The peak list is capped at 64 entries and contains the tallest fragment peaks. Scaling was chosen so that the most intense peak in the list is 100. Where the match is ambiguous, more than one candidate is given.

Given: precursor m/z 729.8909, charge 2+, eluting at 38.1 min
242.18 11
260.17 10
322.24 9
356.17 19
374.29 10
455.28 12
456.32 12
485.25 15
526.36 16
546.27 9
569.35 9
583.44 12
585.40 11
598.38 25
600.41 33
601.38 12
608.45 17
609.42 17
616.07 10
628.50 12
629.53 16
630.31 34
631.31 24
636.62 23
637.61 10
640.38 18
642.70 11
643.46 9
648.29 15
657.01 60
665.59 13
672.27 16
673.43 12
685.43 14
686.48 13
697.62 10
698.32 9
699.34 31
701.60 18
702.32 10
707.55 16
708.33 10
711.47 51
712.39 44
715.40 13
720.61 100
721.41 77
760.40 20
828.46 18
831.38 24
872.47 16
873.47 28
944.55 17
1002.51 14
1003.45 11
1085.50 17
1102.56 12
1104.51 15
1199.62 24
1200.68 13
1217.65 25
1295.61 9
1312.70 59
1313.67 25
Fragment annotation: [(260.17, "y2"), (374.29, "y3"), (631.31, "y5"), (760.40, "y6"), (831.38, "y7"), (944.55, "y8"), (1104.51, "y9"), (1217.65, "y10"), (609.42, "y10^2"), (242.18, "b2"), (628.50, "b5"), (699.34, "b6"), (828.46, "b7"), (1085.50, "b9"), (1199.62, "b10"), (1312.70, "b11"), (657.01, "b11^2"), (356.17, "y3-H2O"), (485.25, "y4-H2O"), (1295.61, "b11-NH3"), (600.41, "a5 or b10^2"), (720.61, "precursor-H2O^2"), (1200.68, "b10 isotope"), (1313.67, "b11 isotope")]
First choice: LQLC(+57.02)LAEKENLQ, 0.99
PTMs: carbamidomethylation on C4; Molecular formula: C62H107N17O21S; Theoretical neutral mass: 1457.7548 Da; Precursor error: +8.5 ppm; Bonds covered: 9 of 11; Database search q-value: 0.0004; Observed mass: 1457.767 Da; Cleavage: one end was not made by the enzyme; Residues whose order the peaks leave open: L1-Q2, K8-E9

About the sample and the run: Experimental condition: run type: standard; material: synthetic tryptic peptide pool. Instrument and fragmentation method: Orbitrap Fusion ETD, CID. MS2 resolution: low (0.5 m/z tolerance). These are synthetic peptides, not a digest.